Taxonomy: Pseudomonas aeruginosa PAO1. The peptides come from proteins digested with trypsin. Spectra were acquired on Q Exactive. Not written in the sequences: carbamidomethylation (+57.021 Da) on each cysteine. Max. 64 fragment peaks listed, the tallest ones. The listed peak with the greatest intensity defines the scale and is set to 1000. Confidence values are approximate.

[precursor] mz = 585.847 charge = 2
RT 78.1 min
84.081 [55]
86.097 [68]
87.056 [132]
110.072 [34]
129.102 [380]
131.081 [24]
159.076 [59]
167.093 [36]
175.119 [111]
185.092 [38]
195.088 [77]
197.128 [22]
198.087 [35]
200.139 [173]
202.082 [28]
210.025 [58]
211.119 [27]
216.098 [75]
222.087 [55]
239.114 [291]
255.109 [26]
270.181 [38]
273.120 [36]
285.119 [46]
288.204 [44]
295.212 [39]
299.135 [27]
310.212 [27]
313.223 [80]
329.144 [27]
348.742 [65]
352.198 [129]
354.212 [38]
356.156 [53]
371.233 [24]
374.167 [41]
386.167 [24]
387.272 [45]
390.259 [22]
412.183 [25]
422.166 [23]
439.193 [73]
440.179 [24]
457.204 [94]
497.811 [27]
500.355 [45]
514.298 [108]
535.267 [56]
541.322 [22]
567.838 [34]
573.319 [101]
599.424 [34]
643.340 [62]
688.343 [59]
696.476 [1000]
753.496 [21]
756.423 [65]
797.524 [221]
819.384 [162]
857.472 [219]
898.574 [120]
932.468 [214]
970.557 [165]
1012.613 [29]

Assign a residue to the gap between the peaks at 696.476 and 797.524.
The gap is 101.048, which matches threonine (T), residue mass 101.048.

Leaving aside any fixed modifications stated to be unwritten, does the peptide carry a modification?
Modifications to report: none.

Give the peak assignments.
imm(L/I): 86.10
imm(N): 87.06
a2: 131.08
b2: 159.08
y1: 175.12
b3-H2O: 255.11
b3: 273.12
y2: 288.20
PVL internal: 310.21
y6²⁺: 348.74
b4-H2O: 356.16
b4: 374.17
y3: 387.27
y7-H2O²⁺: 390.26
b5-H2O: 457.20
y9-H2O²⁺: 497.81
y4: 500.36
y10-H2O²⁺: 541.32
y5: 599.42
y6: 696.48
y7: 797.52
y8: 898.57
y9: 1012.61

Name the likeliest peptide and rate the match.
- ASNTTPVLVLR: 0.99
Likely co-fragmented peptide: THLMDAMPVR, charge 2, m/z 585.79; its peaks: b2 239.11, b3 352.20, y5 573.32, y6 688.34, y7 819.38, y8 932.47